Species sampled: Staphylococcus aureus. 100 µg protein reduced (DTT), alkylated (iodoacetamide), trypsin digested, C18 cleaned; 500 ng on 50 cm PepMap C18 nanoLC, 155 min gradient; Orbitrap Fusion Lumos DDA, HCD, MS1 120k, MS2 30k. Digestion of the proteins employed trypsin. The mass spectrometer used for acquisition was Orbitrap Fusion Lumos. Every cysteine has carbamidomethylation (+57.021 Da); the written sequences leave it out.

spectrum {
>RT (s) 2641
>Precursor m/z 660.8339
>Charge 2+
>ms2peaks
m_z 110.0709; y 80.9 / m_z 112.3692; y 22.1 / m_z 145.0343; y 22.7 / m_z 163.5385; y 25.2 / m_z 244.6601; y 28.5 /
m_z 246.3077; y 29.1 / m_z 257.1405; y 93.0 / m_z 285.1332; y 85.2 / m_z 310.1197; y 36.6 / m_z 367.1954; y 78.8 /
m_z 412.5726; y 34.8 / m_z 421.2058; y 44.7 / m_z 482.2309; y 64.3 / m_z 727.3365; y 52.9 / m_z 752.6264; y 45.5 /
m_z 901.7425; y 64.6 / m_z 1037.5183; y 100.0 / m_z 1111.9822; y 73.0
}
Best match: HFAEELLNGYK
Conf.: 0.90
PTMs: none
Calculated mass: 1319.6510 Da
Error: +1.7 ppm
Share of listed intensity explained: 40%
Bond coverage: 3 of 10
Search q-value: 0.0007
Protein: Putative universal stress protein SAV1710 (SAV1710, Q99TF3)
Residues: 62-72
Precursor neutral mass: 1319.653 Da
Order not fixed by the main ion series: H1-F2, A3-L6, L7-N8, G9-K11
Labelled peaks: [(110.07, "imm. H"), (257.14, "a2"), (285.13, "b2"), (367.20, "y3"), (727.34, "b6")]